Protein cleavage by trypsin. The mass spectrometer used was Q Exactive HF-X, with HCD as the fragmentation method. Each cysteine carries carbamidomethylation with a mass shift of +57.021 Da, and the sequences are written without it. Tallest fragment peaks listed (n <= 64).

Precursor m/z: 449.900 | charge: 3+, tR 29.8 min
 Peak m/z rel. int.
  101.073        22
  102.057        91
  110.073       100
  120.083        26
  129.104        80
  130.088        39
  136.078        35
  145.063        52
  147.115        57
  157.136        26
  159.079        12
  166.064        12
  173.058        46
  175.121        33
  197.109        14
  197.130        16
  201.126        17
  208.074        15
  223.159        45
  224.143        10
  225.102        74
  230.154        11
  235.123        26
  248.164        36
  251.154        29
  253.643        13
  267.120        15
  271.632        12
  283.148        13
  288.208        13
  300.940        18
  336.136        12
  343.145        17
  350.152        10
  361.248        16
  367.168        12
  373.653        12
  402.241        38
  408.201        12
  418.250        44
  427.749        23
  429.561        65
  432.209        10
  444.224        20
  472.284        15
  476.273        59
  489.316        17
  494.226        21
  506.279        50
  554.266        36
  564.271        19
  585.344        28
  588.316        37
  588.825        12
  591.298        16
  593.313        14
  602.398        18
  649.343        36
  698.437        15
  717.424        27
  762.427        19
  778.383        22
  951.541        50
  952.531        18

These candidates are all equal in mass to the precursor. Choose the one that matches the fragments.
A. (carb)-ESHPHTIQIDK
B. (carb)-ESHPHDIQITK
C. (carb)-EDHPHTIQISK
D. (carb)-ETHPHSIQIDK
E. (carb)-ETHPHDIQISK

B ((carb)-ESHPHDIQITK). Matched b and y ions: 6 for A, 11 for B, 3 for C, 3 for D and 3 for E.

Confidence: 85%
Ion assignments:
m/z 101.073: Q immonium
m/z 102.057: E immonium
m/z 110.073: H immonium
m/z 129.104: y1-H2O
m/z 130.088: y1-NH3
m/z 145.063: a1
m/z 147.115: y1
m/z 173.058: b1
m/z 230.154: y2-H2O
m/z 248.164: y2
m/z 350.152: PHD internal
m/z 361.248: y3
m/z 373.653: b6 2+
m/z 427.749: y7 2+
m/z 444.224: precursor-NH3 3+
m/z 472.284: y4-NH3
m/z 476.273: y8 2+
m/z 489.316: y4
m/z 494.226: b8 2+
m/z 588.316: y10 2+
m/z 591.298: PHDIQ internal
m/z 602.398: y5
m/z 717.424: y6
m/z 951.541: y8